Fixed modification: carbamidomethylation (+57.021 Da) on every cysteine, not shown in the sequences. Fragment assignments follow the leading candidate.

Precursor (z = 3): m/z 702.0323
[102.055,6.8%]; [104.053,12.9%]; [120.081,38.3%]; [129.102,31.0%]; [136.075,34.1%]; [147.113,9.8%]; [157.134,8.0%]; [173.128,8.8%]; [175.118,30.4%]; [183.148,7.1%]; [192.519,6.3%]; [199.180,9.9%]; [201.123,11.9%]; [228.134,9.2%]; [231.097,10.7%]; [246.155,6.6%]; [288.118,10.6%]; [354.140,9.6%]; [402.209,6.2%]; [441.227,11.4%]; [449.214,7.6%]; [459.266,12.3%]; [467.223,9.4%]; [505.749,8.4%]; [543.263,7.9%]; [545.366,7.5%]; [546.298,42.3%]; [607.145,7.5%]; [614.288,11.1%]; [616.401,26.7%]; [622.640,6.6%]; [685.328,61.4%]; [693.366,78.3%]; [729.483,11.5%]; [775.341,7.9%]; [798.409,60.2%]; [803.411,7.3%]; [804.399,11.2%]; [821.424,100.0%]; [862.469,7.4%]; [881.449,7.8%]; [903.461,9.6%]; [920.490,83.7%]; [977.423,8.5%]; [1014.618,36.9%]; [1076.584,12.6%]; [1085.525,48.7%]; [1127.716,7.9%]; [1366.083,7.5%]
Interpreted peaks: 175.118: y1, 246.155: y2, 459.266: y4, 546.298: y5, 693.366: y6, 821.424: y7, 920.490: y8, 1076.584: y10, 354.140: b3, 467.223: b4, 614.288: b5, 685.328: b6, 798.409: b7, 1085.525: b10, 543.263: b10 2+, 803.411: y7-H2O, 804.399: y7-NH3, 402.209: y7-H2O 2+, 903.461: y8-NH3, 449.214: b4-H2O, 881.449: b8-H2O, 441.227: b8-H2O 2+, 505.749: b9-H2O 2+, 228.134: int VQ, 231.097: int TE, 288.118: int TEG, 102.055: E immonium, 120.081: F immonium
Hits:
1. DHTIFAITEGVVQFSNVAR [99%]
PTMs: none
Molecular formula: C94H146N26O29
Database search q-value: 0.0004
Measured neutral mass: 2103.075 Da
Stretches of unproven order: D1-T3, T8-E9, N16-V17

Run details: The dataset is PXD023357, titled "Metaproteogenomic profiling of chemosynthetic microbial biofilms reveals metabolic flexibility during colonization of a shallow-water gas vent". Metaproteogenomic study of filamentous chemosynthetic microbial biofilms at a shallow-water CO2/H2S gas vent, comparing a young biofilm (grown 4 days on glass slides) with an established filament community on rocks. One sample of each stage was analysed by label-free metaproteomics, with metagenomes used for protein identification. Recorded for this sample: organism: microbial mat metagenome (Epsilon- and Gammaproteobacteria); material: filamentous microbial biofilm; setting: shallow-water marine gas vent, about 3 m depth; extract: total protein, Laemmli buffer and urea, in-gel trypsin digest; method: label-free nanoLC-MS/MS, C18, Q Exactive HF, data-dependent acquisition. The enzyme used for digestion was trypsin.